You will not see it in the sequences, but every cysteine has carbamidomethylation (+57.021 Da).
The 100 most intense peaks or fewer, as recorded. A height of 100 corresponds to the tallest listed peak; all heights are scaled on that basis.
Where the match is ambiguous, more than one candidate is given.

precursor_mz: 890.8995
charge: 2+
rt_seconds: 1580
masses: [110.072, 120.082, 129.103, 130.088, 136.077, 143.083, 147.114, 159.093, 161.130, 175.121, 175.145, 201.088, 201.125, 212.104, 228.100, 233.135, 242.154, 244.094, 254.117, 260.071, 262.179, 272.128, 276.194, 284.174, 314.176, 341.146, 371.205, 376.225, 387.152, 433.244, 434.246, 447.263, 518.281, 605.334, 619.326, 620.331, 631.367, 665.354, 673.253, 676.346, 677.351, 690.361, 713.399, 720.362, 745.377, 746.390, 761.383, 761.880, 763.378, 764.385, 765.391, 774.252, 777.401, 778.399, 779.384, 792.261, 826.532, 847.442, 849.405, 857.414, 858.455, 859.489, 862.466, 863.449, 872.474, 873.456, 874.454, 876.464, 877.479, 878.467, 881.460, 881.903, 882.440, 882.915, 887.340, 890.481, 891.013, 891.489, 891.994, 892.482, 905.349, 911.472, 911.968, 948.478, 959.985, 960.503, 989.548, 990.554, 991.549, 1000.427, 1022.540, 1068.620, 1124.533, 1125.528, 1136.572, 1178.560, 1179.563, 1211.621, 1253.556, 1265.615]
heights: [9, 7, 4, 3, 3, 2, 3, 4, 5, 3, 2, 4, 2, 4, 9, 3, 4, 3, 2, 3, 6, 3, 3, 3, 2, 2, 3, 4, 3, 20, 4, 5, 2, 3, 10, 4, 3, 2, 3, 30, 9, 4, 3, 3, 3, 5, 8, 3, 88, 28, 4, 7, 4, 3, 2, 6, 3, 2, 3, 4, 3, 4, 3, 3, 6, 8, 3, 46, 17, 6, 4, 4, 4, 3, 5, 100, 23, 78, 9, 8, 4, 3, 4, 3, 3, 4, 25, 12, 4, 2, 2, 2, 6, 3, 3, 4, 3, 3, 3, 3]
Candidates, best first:
1. K[Formyl]DDEENYLDLFSHK | 0.30
2. [Formyl]-KDDEENYLDLFSHK | 0.05
These differ only in where the modification sits.
Assigned peaks (first sequence):
- imm(H), 110.07
- imm(F), 120.08
- a1, 129.10
- y1-NH3, 130.09
- imm(Y), 136.08
- y1, 147.11
- b2-H2O, 254.12
- b2, 272.13
- y2, 284.17
- y3, 371.21
- b3, 387.15
- y4, 518.28
- y5, 631.37
- y6, 746.39
- y7, 859.49
- prec-H2O^2, 881.90
- y8, 1022.54
- y9, 1136.57
- y10, 1265.62

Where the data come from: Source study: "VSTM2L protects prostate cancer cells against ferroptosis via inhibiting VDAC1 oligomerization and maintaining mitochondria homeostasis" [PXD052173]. The biological source of the sample is Homo sapiens. Experimental condition: strain: LNCaP; material: cells; health: prostate cancer; genotype: overexpression of 3xFlag-VSTM2L; treatment: anti-Flag pull-down of VSTM2L; extract: anti-Flag immunoprecipitate, gel bands. Digestion protease: trypsin. Instrument: Q Exactive HF (fragmentation by HCD).